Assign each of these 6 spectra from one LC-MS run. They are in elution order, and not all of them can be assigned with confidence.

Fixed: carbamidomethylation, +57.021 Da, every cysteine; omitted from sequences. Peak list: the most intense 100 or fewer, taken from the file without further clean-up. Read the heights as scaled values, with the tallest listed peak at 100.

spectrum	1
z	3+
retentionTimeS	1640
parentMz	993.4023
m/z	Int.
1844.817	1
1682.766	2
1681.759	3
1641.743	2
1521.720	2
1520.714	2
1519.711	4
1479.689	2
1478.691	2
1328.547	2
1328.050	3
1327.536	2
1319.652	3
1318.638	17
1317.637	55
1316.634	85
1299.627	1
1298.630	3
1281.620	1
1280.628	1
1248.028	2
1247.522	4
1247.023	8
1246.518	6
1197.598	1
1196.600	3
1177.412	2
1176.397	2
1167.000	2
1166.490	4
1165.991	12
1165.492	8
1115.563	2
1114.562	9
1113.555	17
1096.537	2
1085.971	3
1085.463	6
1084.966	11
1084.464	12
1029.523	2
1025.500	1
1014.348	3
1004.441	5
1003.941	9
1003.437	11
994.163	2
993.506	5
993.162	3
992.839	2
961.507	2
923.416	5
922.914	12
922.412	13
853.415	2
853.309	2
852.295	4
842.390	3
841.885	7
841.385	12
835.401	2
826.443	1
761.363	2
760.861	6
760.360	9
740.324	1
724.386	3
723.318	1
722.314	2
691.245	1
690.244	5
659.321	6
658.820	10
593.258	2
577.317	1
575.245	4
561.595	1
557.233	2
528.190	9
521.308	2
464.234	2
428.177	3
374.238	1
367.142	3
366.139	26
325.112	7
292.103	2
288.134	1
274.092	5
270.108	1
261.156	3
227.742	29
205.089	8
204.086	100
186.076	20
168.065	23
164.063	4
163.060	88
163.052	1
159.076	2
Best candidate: SAEGTFFINK with an N-glycan of about 1865 Da, composition not settled
Reliability: highly likely, 90%
Competing matches: n/a
Matched peaks: 159.08 [b2]; 168.07 [HexNAc-2H2O oxonium]; 186.08 [HexNAc-H2O oxonium]; 204.09 [HexNAc oxonium]; 205.09 [HexNAc oxonium iso1]; 261.16 [y2]; 270.11 [b3-18]; 366.14 [HexHexNAc oxonium]; 367.14 [HexHexNAc oxonium iso1]; 374.24 [y3]; 428.18 [b5-18]; 521.31 [y4]; 528.19 [Hex2HexNAc oxonium]; 575.25 [b6-18]; 593.26 [b6]; 658.82 [Y1^2]; 659.32 [Y1^2 iso1]; 722.31 [b7-18]; 723.32 [b7-18 iso1]; 740.32 [b7]; 760.36 [Y2^2]; 760.86 [Y2^2 iso1]; 761.36 [Y2^2 iso2]; 826.44 [y7]; 835.40 [b8-18]; 841.39 [Y3^2]; 841.89 [Y3^2 iso1]; 842.39 [Y3^2 iso2]; 853.42 [b8]; 922.41 [Y4^2]; 922.91 [Y4^2 iso1]; 923.42 [Y4^2 iso2]; 1003.44 [Y5^2]; 1003.94 [Y5^2 iso1]; 1004.44 [Y5^2 iso2]; 1113.56 [Y0]; 1114.56 [Y0 iso1]; 1115.56 [Y0 iso2]; 1316.63 [Y1]; 1317.64 [Y1 iso1]; 1318.64 [Y1 iso2]; 1319.65 [Y1 iso3]; 1519.71 [Y2]; 1520.71 [Y2 iso1]; 1521.72 [Y2 iso2]; 1681.76 [Y3]; 1682.77 [Y3 iso1]

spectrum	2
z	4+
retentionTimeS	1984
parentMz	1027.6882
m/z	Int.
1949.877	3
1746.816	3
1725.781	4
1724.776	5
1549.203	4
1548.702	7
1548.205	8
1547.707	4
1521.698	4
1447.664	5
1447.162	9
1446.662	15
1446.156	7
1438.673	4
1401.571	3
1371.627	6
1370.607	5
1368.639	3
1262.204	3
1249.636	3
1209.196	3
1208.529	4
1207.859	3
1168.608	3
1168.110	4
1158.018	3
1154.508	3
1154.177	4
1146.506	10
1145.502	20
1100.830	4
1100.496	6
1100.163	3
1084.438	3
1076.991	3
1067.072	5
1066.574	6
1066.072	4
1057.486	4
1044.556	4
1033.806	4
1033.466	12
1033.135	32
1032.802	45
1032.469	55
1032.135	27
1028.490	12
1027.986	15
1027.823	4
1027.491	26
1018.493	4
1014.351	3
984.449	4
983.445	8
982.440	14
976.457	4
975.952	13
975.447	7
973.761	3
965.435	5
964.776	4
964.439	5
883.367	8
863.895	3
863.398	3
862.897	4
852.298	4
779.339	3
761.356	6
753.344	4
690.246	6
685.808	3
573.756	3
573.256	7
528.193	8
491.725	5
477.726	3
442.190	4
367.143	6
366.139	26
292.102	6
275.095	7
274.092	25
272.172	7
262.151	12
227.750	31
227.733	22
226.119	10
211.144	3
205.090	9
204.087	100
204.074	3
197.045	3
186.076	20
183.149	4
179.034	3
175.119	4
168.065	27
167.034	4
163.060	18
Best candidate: MPSHASTGNVYPQPLLNSSMCLEDSR carrying about 1216 Da of N-glycan of unsettled composition
Reliability: highly likely, 90%
Competing matches: n/a
Matched peaks: 168.07 [HexNAc-2H2O oxonium]; 175.12 [y1]; 183.15 [int(PL-28)]; 186.08 [HexNAc-H2O oxonium]; 204.09 [HexNAc oxonium]; 205.09 [HexNAc oxonium iso1]; 211.14 [int(PL)]; 226.12 [int(PQ)]; 262.15 [y2]; 366.14 [HexHexNAc oxonium]; 367.14 [HexHexNAc oxonium iso1]; 442.19 [b9^2]; 491.73 [b10^2]; 528.19 [Hex2HexNAc oxonium]; 573.26 [b11^2]; 573.76 [b11^2 iso1]; 685.81 [b13^2]; 761.36 [y13^2]; 779.34 [y6]; 883.37 [b9]; 964.44 [b10-18]; 965.44 [b10-18 iso1]; 982.44 [b10]; 983.45 [b10 iso1]; 984.45 [b10 iso2]; 1032.14 [Y1^3]; 1032.47 [Y1^3 iso1]; 1032.80 [Y1^3 iso2]; 1033.14 [Y1^3 iso3]; 1084.44 [y9]; 1145.50 [b11]; 1146.51 [b11 iso1]; 1207.86 [Y4^3]; 1370.61 [b13]; 1371.63 [y25-18^2]; 1446.16 [Y0^2]; 1446.66 [Y0^2 iso1]; 1447.16 [Y0^2 iso2]; 1447.66 [Y0^2 iso3]; 1521.70 [y13]; 1547.71 [Y1^2]; 1548.21 [Y1^2 iso1]; 1548.70 [Y1^2 iso2]; 1549.20 [Y1^2 iso3]; 1746.82 [y15]

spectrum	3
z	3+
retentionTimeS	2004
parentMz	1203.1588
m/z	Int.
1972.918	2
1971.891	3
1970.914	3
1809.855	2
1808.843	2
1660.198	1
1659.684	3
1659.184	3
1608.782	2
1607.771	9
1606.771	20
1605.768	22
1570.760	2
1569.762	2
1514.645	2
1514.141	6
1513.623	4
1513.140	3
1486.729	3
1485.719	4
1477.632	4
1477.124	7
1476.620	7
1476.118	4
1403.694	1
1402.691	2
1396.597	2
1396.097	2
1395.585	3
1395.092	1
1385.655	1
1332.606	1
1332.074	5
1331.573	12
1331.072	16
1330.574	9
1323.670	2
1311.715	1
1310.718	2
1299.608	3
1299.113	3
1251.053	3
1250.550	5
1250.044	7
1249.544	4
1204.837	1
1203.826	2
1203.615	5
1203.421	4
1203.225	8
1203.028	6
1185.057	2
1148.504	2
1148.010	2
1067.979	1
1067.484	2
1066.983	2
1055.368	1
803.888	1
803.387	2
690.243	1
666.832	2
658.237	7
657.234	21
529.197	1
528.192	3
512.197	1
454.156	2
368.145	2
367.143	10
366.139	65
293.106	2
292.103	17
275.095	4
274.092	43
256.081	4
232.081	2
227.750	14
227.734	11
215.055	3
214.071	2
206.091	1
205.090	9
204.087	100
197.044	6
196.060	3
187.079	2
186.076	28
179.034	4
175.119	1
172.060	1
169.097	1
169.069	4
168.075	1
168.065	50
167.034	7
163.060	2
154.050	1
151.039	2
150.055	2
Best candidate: unknown

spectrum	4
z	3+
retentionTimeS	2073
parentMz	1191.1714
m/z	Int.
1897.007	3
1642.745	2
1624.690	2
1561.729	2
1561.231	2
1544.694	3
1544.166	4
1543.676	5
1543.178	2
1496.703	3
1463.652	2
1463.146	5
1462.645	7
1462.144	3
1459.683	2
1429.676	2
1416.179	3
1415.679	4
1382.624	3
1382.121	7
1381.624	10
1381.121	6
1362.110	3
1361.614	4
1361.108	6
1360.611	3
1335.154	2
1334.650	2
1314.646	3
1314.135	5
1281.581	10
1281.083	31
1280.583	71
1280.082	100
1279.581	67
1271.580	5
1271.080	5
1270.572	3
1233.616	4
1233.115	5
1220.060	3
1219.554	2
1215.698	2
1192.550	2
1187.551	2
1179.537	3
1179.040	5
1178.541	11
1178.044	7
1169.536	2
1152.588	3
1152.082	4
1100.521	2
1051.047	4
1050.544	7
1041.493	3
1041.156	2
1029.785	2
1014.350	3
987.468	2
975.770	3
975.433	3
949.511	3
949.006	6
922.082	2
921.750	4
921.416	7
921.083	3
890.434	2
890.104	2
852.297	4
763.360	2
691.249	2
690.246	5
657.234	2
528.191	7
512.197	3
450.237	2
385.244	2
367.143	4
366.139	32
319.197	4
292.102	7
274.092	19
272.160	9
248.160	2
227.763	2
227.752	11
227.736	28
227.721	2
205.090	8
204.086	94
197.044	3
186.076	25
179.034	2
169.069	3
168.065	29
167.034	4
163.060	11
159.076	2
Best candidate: SALLEFACAHSLENCTTMATK, glycosylated (about 1216 Da of glycan, composition uncertain)
Reliability: highly likely, 90%
Competing matches: n/a
Matched peaks: 159.08 [b2]; 168.07 [HexNAc-2H2O oxonium]; 169.07 [HexNAc-2H2O oxonium iso1]; 186.08 [HexNAc-H2O oxonium]; 204.09 [HexNAc oxonium]; 205.09 [HexNAc oxonium iso1]; 248.16 [y2]; 272.16 [b3]; 319.20 [y3]; 366.14 [HexHexNAc oxonium]; 367.14 [HexHexNAc oxonium iso1]; 385.24 [b4]; 450.24 [y4]; 528.19 [Hex2HexNAc oxonium]; 763.36 [b14-18^2]; 921.08 [Y2^3]; 921.42 [Y2^3 iso1]; 921.75 [Y2^3 iso2]; 922.08 [Y2^3 iso3]; 1100.52 [b10]; 1169.54 [b11-18]; 1178.04 [Y0^2]; 1178.54 [Y0^2 iso1]; 1179.04 [Y0^2 iso2]; 1179.54 [Y0^2 iso3]; 1187.55 [b11]; 1279.58 [Y1^2]; 1280.08 [Y1^2 iso1]; 1280.58 [Y1^2 iso2]; 1281.08 [Y1^2 iso3]; 1381.12 [Y2^2]; 1381.62 [Y2^2 iso1]; 1382.12 [Y2^2 iso2]; 1382.62 [Y2^2 iso3]; 1429.68 [b13]; 1462.14 [Y3^2]; 1462.65 [Y3^2 iso1]; 1463.15 [Y3^2 iso2]; 1463.65 [Y3^2 iso3]; 1543.18 [Y4^2]; 1543.68 [Y4^2 iso1]; 1544.17 [Y4^2 iso2]

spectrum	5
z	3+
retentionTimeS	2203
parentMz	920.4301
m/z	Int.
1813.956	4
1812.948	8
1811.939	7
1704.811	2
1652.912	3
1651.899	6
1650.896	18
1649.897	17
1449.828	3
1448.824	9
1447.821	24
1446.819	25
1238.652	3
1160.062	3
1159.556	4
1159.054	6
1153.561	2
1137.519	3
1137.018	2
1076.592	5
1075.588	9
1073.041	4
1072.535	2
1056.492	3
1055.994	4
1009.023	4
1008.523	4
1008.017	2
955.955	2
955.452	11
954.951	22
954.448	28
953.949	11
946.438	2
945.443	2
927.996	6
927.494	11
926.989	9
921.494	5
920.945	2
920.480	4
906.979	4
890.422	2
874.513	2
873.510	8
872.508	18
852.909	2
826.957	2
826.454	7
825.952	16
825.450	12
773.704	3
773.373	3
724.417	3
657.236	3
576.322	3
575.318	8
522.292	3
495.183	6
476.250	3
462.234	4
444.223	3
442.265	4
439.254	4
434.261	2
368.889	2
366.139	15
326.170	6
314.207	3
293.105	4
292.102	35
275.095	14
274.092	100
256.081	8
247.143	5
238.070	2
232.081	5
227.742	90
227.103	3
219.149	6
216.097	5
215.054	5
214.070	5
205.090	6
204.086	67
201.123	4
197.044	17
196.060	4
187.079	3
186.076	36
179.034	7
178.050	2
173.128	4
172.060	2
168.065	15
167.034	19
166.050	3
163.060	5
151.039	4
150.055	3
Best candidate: VFSQIPEVITVSK, carrying O-linked sugar of composition HexNAc2Hex2NeuAc2 (+1312.455 Da) at an undetermined site
Reliability: highly likely, 90%
Competing matches: n/a
Matched peaks: 168.07 [HexNAc-2H2O oxonium]; 173.13 [int(TV-28)]; 186.08 [HexNAc-H2O oxonium]; 187.08 [HexNAc-H2O oxonium iso1]; 201.12 [int(TV)]; 204.09 [HexNAc oxonium]; 205.09 [HexNAc oxonium iso1]; 216.10 [int(SQ)]; 219.15 [a2]; 227.10 [int(PE)]; 247.14 [b2]; 274.09 [NeuAc-H2O oxonium]; 275.10 [NeuAc-H2O oxonium iso1]; 292.10 [NeuAc oxonium]; 293.11 [NeuAc oxonium iso1]; 314.21 [int(VIT)]; 326.17 [int(PEV)]; 366.14 [HexHexNAc oxonium]; 434.26 [y4]; 439.25 [int(IPEV)]; 444.22 [b4-18]; 462.23 [b4]; 476.25 [int(FSQI)]; 575.32 [b5]; 576.32 [b5 iso1]; 657.24 [HexHexNAcNeuAc oxonium]; 825.45 [Y1^2]; 825.95 [Y1^2 iso1]; 826.45 [Y1^2 iso2]; 826.96 [Y1^2 iso3]; 872.51 [y8]; 873.51 [y8 iso1]; 874.51 [y8 iso2]; 1446.82 [Y0]; 1447.82 [Y0 iso1]; 1448.82 [Y0 iso2]; 1449.83 [Y0 iso3]; 1649.90 [Y1]; 1650.90 [Y1 iso1]; 1651.90 [Y1 iso2]; 1652.91 [Y1 iso3]

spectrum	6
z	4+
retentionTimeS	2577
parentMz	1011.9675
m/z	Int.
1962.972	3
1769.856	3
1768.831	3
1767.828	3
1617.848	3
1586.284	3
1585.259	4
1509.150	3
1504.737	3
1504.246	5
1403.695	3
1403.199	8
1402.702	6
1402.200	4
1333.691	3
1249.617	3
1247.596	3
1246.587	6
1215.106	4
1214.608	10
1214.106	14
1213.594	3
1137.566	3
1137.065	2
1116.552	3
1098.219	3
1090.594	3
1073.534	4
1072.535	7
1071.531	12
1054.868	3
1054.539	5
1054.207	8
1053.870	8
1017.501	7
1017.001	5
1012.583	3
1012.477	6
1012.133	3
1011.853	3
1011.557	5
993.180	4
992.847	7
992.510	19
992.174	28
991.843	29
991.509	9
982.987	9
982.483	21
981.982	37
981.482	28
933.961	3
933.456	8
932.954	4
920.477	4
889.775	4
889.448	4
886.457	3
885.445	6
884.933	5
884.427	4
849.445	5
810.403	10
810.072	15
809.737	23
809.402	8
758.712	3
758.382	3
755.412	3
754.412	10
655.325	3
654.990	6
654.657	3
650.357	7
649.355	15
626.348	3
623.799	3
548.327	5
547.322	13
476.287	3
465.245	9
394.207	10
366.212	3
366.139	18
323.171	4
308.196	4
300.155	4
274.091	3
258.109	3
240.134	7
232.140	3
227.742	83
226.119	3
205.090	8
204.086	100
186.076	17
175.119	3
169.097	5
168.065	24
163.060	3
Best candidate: unknown

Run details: Proteolysis: trypsin. For these spectra the fragmentation method was HCD.